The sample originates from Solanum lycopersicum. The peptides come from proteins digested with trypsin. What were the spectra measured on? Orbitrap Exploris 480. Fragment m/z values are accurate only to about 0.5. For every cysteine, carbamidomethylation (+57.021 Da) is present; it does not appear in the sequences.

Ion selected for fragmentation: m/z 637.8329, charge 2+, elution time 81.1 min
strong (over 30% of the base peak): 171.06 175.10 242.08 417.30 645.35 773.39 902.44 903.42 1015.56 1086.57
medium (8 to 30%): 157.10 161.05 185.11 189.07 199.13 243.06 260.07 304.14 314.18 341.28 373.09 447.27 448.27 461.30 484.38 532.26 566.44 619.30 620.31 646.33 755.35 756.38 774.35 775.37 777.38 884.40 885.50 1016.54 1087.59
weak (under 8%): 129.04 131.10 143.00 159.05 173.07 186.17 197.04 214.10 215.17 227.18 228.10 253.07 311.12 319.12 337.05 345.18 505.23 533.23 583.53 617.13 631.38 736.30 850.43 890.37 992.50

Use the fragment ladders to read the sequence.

The neutral mass of the precursor (m/z 637.8329, 2+) is 1273.651 Da.

We read the y series from the C-terminus, starting from water plus a proton (19.018):
y1 175.10: +156.08 = R
y2 304.14: +129.04 = E
y3 417.30: +113.16 = L/I
y4 532.26: +114.96 = D
y5 645.35: +113.09 = L/I
y6 773.39: +128.04 = K/Q
y7 902.44: +129.05 = E
y8 1015.56: +113.12 = L/I
y9 1086.57: +71.01 = A
MH+ - last y ion: 188.09 = a gap (could be G + M, or S + T, in either order)

In the b series, reading runs from the N-terminus and begins at a proton (1.007):
b2 189.07: +188.06 = a gap (could be G + M, or S + T, in either order)
b3 260.07: +71.00 = A
b4 373.09: +113.02 = L/I

Reading, N- to C-terminus: [188.06]ALE(K/Q)LDLER (unresolved stretches are given as masses). Any L could be I.

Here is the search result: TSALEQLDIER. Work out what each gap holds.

TS accounts for the 188.06 gap (calc. 188.080).
Calculated mass 1273.651 Da; observed 1273.651 Da.

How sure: very strong
Peak assignments: y1-H2O (157.10); a2 (161.05); b2-H2O (171.06); y1 (175.10); b2 (189.07); b3-H2O (242.08); b3 (260.07); y2 (304.14); y5-H2O²⁺ (314.18); a4 (345.18); b4 (373.09); y3 (417.30); y4 (532.26); y4 13C (533.23); y5 (645.35); y5 13C (646.33); y6-H2O (755.35); y6-NH3 (756.38); y6 (773.39); y6 13C (774.35); y7-H2O (884.40); y7-H2O 13C (885.50); y7 (902.44); y7 13C (903.42); y8 (1015.56); y8 13C (1016.54); y9 (1086.57); y9 13C (1087.59)